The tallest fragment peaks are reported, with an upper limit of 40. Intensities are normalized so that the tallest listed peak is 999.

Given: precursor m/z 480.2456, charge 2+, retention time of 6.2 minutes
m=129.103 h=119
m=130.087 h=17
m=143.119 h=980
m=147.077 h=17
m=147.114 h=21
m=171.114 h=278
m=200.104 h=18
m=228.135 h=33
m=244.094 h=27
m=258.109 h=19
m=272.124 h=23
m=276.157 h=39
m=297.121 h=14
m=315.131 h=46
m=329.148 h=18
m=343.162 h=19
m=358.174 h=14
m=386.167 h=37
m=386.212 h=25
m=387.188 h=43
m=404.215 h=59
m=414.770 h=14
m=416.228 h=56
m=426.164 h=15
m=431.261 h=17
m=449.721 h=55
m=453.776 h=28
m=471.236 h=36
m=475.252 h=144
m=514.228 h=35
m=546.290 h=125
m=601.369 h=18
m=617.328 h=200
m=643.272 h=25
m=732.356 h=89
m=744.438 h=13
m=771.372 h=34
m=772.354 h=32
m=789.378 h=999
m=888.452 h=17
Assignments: 147.114 y1 | 276.157 y2 | 404.215 y3 | 475.252 y4 | 546.290 y5 | 617.328 y6 | 732.356 y7 | 789.378 y8 | 888.452 y9 | 171.114 b2 | 228.135 b3 | 343.162 b4 | 129.103 y1-H2O | 130.087 y1-NH3 | 387.188 y3-NH3 | 771.372 y8-H2O | 772.354 y8-NH3 | 143.119 a2 | 471.236 parent-H2O(2+) | 200.104 internal-AQ | 244.094 internal-GDA | 258.109 internal-QE | 272.124 internal-VGD | 315.131 internal-GDAA | 329.148 internal-AQE
Assignment: AVGDAAAQEK (99%)
Error: +4.9 ppm
Explained intensity: 90%
Cleavages seen: 9 of 9
Measured neutral mass: 958.477 Da

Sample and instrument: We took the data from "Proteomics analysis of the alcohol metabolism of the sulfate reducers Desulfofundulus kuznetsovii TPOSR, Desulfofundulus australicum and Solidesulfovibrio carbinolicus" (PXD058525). Sample details: material: cells; genotype: wild type; treatment: electron donor: ethanol; dose: 20 mM; medium: sulfate basal medium with cobalt and vitamin B12; time: mid-exponential phase. The sample was digested using trypsin. Fragmentation was carried out by HCD, with Orbitrap Exploris 480 as the instrument.